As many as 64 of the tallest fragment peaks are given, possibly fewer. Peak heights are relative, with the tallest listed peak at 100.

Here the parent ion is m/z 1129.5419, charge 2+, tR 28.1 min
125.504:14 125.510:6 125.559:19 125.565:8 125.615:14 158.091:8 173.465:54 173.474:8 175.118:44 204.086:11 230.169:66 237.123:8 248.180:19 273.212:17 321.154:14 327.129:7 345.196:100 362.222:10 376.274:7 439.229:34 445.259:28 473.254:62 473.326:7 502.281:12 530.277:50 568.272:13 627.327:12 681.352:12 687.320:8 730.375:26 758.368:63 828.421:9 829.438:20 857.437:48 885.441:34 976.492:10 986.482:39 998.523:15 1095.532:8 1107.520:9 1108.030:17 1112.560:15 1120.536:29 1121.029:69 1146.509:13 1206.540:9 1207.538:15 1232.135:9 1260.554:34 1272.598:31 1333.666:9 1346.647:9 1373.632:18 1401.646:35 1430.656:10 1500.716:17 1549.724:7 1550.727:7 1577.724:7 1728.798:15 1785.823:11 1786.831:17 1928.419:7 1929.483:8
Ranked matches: {"(tmt)-DQGPMVEC(cam)NIGFIETYR": "99%"}
Molecular formula: C95[13C]4H153N24[15N]O31S2; Calculated monoisotopic mass: 2257.0710 Da; Matched intensity: 76%; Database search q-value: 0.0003; Neutral mass: 2257.069 Da; Order taken from the database: T15-Y16
Annotated peaks: 175.12 y1 | 439.23 y3 | 568.27 y4 | 681.35 y5 | 828.42 y6 | 885.44 y7 | 998.52 y8 | 1112.56 y9 | 1272.60 y10 | 1401.65 y11 | 1500.72 y12 | 1728.80 y14 | 1785.82 y15 | 345.20 b1 | 473.25 b2 | 530.28 b3 | 627.33 b4 | 758.37 b5 | 857.44 b6 | 986.48 b7 | 1146.51 b8 | 1260.55 b9 | 1373.63 b10 | 1430.66 b11 | 1577.72 b12 | 158.09 y1-NH3 | 321.15 y2-NH3 | 445.26 a2 | 502.28 a3 | 730.38 a5 | 829.44 a6 | 1549.72 a12 | 1120.54 prec-H2O++ | 1121.03 prec-NH3++ | 230.17 intact tag | 1550.73 a12 isotope | 1786.83 y15 isotope

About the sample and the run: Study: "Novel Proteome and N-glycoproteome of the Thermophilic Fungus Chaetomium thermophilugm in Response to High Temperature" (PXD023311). Biological source: Thermochaetoides thermophila. Conditions of this sample: strain: CGMCC 3.17990; material: mycelium; medium: CCM medium; time: 3 days growth; temperature: 30, 50 and 55 °C mixed in one TMT set; fraction: 12. Enzyme: trypsin. Peptides were fragmented with HCD and the spectra were recorded on Q Exactive Plus.